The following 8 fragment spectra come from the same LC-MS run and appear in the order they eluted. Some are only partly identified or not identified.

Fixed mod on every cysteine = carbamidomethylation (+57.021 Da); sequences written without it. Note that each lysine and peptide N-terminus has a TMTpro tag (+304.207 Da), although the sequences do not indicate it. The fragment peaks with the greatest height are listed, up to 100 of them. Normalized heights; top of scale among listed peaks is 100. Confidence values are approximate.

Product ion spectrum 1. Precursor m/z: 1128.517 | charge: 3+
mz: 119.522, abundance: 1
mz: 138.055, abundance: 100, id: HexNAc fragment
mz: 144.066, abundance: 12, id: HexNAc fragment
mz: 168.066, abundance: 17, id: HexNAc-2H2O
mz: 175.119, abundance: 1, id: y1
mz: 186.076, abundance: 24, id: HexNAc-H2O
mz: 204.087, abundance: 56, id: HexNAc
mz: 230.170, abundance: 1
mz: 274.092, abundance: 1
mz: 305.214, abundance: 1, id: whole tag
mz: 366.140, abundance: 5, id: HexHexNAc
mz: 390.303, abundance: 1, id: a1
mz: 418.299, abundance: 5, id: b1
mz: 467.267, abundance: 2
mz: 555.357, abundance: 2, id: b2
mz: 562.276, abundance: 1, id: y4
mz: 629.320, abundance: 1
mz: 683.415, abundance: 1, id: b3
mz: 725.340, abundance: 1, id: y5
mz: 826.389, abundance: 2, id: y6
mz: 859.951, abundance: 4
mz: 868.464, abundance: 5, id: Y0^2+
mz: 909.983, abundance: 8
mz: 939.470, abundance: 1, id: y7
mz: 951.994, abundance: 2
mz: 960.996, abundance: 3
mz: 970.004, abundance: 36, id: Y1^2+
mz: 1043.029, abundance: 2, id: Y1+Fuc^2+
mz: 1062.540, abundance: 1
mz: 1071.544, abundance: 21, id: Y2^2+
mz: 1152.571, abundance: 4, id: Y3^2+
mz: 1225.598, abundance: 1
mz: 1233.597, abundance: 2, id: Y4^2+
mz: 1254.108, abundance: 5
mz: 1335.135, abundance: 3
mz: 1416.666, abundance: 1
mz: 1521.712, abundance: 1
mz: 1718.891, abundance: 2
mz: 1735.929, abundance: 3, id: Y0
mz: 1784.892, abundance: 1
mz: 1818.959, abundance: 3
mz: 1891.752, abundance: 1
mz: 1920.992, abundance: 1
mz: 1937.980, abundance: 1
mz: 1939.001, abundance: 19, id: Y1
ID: IHQN[Glycan:HexNAc5Hex3Fuc1]ITYQVCR
Match confidence: 90%
Elemental formula: C133[13C]7H228N26[15N]2O65S
Organism: Homo sapiens
Observed mass: 3382.529 Da

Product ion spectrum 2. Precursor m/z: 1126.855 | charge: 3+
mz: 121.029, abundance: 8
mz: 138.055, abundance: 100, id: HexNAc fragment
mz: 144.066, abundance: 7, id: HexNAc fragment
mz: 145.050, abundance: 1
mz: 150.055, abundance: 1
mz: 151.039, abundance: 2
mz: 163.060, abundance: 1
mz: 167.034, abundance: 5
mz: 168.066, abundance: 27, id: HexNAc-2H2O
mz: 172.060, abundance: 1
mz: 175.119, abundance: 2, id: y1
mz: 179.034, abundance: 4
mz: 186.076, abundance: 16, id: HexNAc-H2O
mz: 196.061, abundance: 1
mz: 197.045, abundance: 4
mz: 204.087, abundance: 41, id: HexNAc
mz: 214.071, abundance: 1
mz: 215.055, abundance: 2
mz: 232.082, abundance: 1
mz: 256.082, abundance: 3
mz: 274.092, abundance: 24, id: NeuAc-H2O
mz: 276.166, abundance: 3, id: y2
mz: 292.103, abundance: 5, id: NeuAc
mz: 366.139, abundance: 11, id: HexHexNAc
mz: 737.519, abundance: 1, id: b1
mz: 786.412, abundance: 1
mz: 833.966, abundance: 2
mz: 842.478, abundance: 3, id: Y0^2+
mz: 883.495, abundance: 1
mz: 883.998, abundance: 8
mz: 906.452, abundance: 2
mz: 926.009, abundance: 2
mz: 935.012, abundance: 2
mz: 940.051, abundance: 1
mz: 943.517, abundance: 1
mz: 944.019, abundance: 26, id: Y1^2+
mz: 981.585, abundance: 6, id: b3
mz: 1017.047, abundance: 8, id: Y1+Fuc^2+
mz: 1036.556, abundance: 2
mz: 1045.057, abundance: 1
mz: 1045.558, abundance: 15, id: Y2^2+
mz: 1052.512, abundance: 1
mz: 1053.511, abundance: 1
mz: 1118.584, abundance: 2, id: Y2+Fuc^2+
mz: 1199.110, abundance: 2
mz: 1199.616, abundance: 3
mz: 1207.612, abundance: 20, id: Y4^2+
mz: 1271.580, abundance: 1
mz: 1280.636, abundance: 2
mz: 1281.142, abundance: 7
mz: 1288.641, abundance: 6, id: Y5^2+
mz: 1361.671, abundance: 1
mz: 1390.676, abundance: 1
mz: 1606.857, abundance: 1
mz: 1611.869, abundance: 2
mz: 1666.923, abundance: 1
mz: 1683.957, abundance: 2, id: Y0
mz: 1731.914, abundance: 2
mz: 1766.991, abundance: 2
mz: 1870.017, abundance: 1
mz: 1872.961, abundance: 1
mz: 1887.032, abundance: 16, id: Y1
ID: KEDALN[Glycan:HexNAc3Hex4Fuc1NeuAc1]ETR
Match confidence: 90%
Elemental formula: C124[13C]14H230N20[15N]4O71
Organism: Homo sapiens
Observed mass: 3377.543 Da

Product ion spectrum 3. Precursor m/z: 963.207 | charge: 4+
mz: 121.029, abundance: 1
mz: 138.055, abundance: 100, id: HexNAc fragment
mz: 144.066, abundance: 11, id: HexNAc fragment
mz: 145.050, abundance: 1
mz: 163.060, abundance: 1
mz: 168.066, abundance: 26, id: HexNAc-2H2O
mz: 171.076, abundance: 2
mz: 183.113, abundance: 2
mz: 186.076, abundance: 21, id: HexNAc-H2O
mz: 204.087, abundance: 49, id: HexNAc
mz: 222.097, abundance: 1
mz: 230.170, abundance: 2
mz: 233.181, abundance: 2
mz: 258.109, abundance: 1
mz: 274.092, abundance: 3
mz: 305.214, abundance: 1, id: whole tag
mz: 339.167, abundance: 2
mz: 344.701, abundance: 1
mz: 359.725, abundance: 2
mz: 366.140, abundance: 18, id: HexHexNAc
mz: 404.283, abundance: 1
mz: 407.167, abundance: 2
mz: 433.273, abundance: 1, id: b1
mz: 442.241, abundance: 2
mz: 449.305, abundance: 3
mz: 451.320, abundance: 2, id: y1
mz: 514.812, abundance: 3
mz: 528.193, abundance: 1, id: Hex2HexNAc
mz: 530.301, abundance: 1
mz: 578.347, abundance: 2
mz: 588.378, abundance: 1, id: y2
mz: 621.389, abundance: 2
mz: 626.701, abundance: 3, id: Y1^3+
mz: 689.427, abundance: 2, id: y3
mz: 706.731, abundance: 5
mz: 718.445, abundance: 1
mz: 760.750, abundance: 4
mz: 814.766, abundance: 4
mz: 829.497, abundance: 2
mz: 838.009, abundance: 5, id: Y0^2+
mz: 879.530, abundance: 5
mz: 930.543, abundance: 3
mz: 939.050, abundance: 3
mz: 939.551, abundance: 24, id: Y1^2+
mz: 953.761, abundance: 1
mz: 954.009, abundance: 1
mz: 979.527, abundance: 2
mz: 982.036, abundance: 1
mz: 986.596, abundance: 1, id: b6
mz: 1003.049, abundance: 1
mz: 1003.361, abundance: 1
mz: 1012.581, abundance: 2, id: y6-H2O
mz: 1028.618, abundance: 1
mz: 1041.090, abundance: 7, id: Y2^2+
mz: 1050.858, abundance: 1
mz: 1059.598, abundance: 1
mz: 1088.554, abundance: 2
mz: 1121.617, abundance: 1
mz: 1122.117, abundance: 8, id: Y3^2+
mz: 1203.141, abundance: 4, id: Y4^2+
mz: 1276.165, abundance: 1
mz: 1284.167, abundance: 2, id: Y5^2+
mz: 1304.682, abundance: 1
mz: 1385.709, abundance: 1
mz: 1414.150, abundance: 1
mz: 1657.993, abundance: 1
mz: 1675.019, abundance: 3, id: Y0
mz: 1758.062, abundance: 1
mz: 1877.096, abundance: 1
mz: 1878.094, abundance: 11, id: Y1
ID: QVIQN[Glycan:HexNAc6Hex5Fuc1]VTHK
Match confidence: 90%
Elemental formula: C146[13C]14H267N23[15N]4O79
Organism: Homo sapiens
Observed mass: 3848.799 Da

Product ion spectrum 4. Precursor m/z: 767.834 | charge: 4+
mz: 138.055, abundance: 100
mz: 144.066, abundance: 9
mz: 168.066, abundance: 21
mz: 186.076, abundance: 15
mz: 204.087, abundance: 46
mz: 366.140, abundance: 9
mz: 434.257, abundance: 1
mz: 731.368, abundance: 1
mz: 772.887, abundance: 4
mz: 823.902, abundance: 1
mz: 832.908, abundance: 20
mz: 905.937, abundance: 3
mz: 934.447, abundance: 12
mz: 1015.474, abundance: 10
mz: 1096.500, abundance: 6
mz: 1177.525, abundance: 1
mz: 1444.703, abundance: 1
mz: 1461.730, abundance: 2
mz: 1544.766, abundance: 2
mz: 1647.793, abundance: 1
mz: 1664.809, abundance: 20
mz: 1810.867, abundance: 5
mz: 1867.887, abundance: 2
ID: no reliable match
Observed mass: 3067.307 Da

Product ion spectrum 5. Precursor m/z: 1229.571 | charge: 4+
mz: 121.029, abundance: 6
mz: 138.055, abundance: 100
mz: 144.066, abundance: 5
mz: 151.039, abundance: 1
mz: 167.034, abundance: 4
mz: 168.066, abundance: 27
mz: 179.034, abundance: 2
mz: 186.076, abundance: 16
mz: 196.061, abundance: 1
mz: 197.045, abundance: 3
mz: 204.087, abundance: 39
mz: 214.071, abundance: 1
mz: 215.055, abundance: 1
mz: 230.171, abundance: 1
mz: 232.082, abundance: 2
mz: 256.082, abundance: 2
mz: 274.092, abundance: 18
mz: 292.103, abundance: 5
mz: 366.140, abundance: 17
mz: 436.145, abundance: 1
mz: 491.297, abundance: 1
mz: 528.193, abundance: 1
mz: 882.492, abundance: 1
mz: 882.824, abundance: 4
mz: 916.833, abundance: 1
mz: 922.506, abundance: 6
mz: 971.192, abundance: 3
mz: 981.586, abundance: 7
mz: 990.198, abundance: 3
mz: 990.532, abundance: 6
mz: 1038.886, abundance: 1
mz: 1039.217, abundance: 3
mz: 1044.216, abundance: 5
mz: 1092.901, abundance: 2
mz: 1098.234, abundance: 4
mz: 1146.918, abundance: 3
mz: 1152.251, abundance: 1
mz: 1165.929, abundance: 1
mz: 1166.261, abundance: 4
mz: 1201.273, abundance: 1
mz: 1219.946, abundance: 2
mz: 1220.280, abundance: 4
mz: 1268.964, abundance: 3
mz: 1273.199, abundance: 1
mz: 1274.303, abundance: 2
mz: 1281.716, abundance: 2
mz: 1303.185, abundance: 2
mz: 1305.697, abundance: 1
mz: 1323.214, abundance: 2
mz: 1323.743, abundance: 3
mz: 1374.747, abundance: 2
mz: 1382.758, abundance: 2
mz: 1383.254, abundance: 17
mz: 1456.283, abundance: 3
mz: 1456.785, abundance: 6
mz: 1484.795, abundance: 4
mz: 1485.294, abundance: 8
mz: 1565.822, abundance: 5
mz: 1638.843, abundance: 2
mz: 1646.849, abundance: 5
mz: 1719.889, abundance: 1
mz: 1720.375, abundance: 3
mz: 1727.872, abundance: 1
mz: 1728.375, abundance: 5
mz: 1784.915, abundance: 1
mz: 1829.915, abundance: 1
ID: not identified
Observed mass: 4914.255 Da

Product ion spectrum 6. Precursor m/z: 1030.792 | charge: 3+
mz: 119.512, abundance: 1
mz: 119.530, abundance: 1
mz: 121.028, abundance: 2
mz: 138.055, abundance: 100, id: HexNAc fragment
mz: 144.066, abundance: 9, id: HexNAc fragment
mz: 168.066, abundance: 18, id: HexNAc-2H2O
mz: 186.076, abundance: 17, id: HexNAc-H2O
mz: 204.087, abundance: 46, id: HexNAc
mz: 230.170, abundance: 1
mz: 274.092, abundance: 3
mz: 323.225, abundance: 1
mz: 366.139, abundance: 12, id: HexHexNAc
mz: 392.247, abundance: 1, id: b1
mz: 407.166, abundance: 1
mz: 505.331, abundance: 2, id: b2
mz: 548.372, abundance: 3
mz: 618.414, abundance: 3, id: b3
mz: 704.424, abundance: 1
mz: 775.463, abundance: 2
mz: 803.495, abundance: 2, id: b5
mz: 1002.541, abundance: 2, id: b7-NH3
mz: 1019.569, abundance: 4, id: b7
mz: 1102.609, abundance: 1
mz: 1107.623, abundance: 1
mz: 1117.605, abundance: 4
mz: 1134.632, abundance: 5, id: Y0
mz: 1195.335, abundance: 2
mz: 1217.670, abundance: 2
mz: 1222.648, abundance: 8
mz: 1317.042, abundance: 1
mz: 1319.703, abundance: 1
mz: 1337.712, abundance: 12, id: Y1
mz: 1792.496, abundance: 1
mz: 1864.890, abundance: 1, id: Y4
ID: SIINATDP carrying about 1956 Da of N-glycan of unsettled composition
Match confidence: 90%
Observed mass: 3089.354 Da

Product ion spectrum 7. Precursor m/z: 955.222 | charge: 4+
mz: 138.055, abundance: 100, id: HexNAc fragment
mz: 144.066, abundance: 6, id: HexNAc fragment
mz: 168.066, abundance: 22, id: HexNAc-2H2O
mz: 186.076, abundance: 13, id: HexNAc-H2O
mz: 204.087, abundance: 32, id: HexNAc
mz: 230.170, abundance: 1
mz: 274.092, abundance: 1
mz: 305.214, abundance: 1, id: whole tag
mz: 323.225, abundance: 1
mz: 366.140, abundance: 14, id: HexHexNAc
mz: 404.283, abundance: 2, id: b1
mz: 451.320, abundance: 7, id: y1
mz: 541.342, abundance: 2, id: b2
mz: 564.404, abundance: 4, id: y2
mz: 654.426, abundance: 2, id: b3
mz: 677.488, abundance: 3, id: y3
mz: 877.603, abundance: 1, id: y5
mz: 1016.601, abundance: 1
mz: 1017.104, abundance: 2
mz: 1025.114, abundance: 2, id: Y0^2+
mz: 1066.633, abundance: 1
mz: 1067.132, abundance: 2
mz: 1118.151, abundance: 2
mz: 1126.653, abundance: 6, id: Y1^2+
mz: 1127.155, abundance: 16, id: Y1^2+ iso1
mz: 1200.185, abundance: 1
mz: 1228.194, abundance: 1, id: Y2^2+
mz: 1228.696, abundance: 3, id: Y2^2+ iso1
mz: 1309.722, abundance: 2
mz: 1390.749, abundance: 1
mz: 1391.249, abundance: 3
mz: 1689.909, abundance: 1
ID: VHINTTSDSILLK, glycosylated (about 1769 Da of glycan, composition uncertain)
Match confidence: 90%
Observed mass: 3816.859 Da

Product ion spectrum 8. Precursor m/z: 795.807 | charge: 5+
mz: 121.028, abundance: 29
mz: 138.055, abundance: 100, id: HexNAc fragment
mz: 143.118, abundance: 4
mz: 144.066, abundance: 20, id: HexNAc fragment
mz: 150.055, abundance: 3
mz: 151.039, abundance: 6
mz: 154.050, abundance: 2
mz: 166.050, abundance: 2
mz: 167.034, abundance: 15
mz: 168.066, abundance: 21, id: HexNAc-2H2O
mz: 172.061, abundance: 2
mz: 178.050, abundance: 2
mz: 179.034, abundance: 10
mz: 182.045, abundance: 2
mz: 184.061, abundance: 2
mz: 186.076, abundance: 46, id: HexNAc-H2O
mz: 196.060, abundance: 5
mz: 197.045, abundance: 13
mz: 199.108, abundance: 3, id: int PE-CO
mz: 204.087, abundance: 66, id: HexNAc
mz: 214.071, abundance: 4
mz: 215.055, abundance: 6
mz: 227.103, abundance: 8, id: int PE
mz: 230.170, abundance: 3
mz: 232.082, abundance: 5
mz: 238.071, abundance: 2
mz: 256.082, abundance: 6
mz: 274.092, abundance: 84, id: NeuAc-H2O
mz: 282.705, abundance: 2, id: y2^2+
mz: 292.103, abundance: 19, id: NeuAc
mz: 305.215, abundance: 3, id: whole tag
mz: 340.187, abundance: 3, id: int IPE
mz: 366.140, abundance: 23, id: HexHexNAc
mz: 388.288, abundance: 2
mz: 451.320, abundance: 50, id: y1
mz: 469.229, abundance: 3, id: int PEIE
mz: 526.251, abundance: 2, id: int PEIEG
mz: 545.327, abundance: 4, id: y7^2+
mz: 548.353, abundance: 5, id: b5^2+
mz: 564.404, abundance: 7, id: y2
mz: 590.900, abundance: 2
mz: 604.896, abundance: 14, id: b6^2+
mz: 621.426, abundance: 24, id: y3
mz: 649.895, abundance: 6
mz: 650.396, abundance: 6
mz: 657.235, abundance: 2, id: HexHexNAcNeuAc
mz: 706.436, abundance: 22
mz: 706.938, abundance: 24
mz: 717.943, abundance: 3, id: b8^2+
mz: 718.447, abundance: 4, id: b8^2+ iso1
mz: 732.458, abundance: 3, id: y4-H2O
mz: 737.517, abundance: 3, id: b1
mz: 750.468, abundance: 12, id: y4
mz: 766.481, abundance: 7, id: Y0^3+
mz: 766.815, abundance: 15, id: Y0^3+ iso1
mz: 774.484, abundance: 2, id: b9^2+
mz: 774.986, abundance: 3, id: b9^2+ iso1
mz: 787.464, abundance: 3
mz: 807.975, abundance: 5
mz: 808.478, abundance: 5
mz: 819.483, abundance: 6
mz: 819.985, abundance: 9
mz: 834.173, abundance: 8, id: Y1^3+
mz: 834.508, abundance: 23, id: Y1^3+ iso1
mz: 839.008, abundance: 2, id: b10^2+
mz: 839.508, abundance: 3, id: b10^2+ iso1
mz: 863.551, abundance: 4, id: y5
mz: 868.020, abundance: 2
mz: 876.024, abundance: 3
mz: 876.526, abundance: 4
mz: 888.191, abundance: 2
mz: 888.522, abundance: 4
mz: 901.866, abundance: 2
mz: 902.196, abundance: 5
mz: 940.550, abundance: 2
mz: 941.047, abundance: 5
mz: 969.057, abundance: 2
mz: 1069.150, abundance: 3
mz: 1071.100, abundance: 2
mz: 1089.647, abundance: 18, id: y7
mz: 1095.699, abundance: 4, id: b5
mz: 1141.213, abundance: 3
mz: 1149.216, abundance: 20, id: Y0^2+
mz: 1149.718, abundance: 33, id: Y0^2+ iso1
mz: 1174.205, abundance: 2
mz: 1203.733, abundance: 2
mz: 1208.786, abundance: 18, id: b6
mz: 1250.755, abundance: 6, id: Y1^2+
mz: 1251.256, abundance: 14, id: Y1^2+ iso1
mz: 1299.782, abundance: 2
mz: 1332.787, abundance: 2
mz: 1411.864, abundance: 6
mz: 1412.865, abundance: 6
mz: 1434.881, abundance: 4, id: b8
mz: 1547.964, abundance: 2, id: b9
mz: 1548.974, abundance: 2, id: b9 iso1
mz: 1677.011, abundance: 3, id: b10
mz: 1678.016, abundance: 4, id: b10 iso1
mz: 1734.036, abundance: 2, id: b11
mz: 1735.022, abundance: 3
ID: KSATVIPEIEGIK and O-linked sugar of composition HexNAc3Hex3NeuAc2 (+1677.587 Da), position not fixed by the fragments
Match confidence: 90%
Observed mass: 3973.999 Da

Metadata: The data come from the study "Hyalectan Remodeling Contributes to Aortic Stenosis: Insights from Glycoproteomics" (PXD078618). The analysed material came from Homo sapiens. Sample conditions: material: aortic valve leaflet; extract: guanidine HCl extract, glycopeptide enriched (HILIC-Z); multiplexed groups: control valve, noncalcified and calcified regions of diseased valve, pooled reference. Protease: trypsin. The spectra come from Orbitrap Ascend, and fragmentation was by HCD.